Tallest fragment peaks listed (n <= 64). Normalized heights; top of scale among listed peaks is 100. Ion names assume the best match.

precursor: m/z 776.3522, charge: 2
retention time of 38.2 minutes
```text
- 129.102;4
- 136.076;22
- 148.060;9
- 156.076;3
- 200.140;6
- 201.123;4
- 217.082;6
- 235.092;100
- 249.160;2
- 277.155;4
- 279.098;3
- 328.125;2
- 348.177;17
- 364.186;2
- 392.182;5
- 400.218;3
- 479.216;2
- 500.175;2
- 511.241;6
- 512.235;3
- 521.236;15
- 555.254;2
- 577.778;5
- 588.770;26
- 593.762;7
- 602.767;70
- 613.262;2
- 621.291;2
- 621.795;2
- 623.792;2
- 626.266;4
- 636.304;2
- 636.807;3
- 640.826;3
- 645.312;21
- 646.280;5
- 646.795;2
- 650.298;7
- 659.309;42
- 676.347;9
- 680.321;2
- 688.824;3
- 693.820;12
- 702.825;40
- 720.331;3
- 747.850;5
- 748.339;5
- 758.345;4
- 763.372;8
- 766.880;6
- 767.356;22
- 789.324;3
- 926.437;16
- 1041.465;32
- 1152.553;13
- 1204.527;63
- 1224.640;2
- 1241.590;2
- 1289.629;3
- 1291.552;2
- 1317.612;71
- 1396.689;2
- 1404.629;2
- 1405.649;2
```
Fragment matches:
* 148.060 = y1
* 235.092 = y2
* 348.177 = y3
* 511.241 = y4
* 626.266 = y5
* 789.324 = y6
* 763.372 = b7
* 926.437 = b8
* 1041.465 = b9
* 521.236 = b9++
* 1204.527 = b10
* 602.767 = b10++
* 1317.612 = b11
* 659.309 = b11++
* 702.825 = b12++
* 217.082 = y2-H2O
* 512.235 = b9-H2O++
* 593.762 = b10-H2O++
* 693.820 = b12-H2O++
* 201.123 = internal IS
* 249.160 = internal LY-CO
* 277.155 = internal LY
* 279.098 = internal YD
* 364.186 = internal YIS
* 392.182 = internal DLY
* 479.216 = internal DYIS
* 136.076 = Y immonium
Proposed peptides:
* YASRGDLYDYISE, 95%
Elemental formula: C69H98N16O25
Calculated monoisotopic mass: 1550.6889 Da
Precursor error: +0.6 ppm
Measured neutral mass: 1550.690 Da
Stretches of unproven order: Y1-L7

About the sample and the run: Experimental condition: run type: standard. The method of fragmentation was HCD. These are synthetic peptides, not a digest.